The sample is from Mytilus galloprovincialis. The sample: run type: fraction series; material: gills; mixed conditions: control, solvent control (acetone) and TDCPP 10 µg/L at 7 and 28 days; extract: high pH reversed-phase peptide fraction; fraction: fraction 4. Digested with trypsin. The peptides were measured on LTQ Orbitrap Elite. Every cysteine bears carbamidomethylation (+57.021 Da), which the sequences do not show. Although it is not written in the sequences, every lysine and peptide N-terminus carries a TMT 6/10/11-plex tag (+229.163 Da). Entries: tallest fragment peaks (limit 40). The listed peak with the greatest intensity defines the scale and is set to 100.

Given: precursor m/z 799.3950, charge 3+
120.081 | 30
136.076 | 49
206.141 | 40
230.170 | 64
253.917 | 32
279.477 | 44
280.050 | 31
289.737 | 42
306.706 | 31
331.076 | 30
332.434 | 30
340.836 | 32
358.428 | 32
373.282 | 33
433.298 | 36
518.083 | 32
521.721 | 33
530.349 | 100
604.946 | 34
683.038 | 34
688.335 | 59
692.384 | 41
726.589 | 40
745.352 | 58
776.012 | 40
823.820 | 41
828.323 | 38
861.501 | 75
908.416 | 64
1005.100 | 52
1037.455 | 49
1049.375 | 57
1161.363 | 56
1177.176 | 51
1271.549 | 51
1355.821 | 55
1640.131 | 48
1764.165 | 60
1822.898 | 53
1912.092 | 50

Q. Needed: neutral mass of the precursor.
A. The calculation (m/z − 1.00728) × 3 returns 2395.163 Da.

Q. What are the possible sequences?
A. EVDDGYEFSYTPFSPGK
Reliability: confident, 99%

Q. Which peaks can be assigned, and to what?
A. 530.349 y3+ | 861.501 y6+ | 230.170 tag ion | 908.416 b6+ | 688.335 b4+ | 745.352 b5+ | 1271.549 b9+ | 136.076 Imm-Y | 1037.455 b7+ | 433.298 y2+ | 120.081 Imm-F

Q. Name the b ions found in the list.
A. b4, b5, b6, b7 and b9.